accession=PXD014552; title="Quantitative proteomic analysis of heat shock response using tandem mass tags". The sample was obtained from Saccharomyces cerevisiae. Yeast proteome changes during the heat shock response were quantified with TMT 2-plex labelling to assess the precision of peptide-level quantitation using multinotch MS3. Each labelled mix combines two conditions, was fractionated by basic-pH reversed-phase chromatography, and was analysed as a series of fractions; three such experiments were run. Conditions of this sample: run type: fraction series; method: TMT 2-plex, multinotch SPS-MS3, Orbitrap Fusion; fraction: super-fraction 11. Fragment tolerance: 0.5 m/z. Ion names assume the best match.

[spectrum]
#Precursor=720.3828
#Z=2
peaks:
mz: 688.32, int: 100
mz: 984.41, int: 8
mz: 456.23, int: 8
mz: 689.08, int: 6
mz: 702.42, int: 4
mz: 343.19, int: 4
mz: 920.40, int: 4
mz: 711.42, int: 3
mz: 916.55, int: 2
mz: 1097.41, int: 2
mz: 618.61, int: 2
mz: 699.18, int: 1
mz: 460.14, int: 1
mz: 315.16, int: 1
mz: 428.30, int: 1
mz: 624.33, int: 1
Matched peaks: none made
First choice: unassigned
Measured neutral mass: 1438.751 Da